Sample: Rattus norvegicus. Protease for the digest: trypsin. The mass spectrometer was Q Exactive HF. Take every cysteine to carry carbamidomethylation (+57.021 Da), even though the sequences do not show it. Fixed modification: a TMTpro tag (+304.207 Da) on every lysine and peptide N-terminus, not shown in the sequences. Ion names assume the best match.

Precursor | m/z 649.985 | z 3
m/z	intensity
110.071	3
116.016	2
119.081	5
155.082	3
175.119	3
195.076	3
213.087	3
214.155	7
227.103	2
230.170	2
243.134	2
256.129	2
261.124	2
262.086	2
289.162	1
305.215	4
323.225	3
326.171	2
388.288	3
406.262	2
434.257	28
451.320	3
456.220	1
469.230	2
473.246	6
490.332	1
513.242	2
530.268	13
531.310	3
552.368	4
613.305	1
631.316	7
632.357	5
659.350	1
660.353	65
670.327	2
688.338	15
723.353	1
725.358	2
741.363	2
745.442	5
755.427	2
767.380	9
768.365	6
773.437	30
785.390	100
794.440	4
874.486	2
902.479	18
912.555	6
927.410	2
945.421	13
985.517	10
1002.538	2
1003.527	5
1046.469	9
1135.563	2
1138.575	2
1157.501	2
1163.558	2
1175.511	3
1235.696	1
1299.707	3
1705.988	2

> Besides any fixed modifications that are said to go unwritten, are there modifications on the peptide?
No modification to report.

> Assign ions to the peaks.
785.390 y9
660.353 b3
773.437 b4
434.257 b1
902.479 b5
688.338 y8
530.268 y6
945.421 y10
985.517 b6-18
1046.469 y11
767.380 y9-18
631.316 y7
473.246 y5
768.365 y9-17
1003.527 b6
745.442 a4
632.357 a3
305.215 intact tag
155.082 int PG
1175.511 y12
531.310 b2
175.119 y1
243.134 int EI
670.327 y8-18
227.103 int PE
406.262 a1
755.427 b4-18
1163.558 b7
256.129 int PGT
927.410 y10-18
262.086 int TC
513.242 y6-17
1135.563 a7
469.230 int PEIE
1157.501 y12-18
874.486 a5
289.162 y3
613.305 y7-18
456.220 y5-17

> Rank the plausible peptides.
EPEIETCPGTGPSGGR, 0.99

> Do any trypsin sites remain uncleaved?
None were missed.